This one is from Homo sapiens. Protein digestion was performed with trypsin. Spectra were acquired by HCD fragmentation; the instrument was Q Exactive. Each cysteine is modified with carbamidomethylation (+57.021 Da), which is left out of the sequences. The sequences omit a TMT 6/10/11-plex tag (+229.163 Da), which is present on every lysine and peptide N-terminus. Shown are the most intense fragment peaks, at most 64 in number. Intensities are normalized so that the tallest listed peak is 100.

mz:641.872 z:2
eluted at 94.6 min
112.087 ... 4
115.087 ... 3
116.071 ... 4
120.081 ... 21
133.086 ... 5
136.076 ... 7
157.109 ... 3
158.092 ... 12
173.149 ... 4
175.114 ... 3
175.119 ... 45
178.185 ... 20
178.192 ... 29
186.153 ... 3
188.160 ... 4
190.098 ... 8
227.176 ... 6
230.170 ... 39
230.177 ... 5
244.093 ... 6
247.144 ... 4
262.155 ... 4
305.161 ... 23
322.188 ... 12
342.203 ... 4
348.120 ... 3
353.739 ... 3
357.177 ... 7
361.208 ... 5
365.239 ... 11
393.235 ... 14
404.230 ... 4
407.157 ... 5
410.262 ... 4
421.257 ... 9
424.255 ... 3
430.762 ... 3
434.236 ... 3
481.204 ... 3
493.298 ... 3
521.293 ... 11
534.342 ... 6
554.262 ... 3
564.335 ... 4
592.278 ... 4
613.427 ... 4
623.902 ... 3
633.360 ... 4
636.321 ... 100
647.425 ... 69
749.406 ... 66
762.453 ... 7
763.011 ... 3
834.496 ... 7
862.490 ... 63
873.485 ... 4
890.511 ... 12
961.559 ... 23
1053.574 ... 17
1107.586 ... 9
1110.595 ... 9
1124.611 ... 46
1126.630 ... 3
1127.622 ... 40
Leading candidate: YQDILVFR 99%
Modified residues: only the fixed ones; Elemental formula: C58[13C]4H96N13[15N]O15; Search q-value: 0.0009; Protein match: Spermidine synthase (SRM, P19623); Residues: 48-55; Organism: Homo sapiens; Order taken from the database: none
Fragment assignments:
- 112.087: R-17 immonium
- 120.081: F immonium
- 136.076: Y immonium
- 157.109: y1-18
- 158.092: y1-17
- 175.119: y1
- 227.176: internal-IL
- 230.170: tag ion
- 244.093: internal-QD
- 247.144: internal-VF
- 305.161: y2-17
- 322.188: y2
- 342.203: internal-DIL
- 357.177: internal-QDI
- 365.239: a1
- 393.235: b1
- 404.230: y3-17
- 421.257: y3
- 493.298: a2
- 521.293: b2
- 534.342: y4
- 633.360: prec-17^2
- 636.321: b3
- 647.425: y5
- 749.406: b4
- 762.453: y6
- 834.496: a5
- 862.490: b5
- 873.485: y7-17
- 890.511: y7
- 961.559: b6